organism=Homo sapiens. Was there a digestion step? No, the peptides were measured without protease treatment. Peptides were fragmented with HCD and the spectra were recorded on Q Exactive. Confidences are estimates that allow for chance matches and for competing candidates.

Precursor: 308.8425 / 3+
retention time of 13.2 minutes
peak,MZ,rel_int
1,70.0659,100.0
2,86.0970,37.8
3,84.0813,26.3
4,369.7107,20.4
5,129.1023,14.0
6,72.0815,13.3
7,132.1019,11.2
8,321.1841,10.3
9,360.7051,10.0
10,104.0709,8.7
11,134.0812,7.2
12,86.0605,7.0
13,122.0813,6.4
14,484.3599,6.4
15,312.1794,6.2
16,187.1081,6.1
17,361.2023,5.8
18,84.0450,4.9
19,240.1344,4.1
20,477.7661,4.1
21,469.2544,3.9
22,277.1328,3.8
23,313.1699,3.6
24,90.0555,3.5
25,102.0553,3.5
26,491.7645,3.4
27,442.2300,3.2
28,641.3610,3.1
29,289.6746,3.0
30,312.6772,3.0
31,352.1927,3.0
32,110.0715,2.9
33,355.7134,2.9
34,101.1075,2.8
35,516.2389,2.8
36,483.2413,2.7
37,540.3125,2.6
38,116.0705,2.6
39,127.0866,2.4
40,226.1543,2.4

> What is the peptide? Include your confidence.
{"KEKPTGPPA": 0.85, "KEGKPTPPA": 0.05}
More than one sequence is compatible with the scan.

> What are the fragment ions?
imm P 70.0659, imm E-18 84.0450, imm K-17 84.0813, y1 90.0555, a1 101.1075, imm E 102.0553, y2 187.1081, internal KP 226.1543, b2-18 240.1344, b6-18^2 312.1794, b6^2 321.1841, b7-18^2 360.7051, b7^2 369.7107, y5 442.2300, b6 641.3610

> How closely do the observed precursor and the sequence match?
The m/z calculates to 308.8432, so the error is -2.1 ppm.

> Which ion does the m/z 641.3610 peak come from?
The ion observed at m/z 641.3610 is b6. It represents the first 6 residues (KEKPTG), charge 1+.

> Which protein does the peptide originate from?
Allograft inflammatory factor 1 (AIF1, P55008), residues 131 to 139.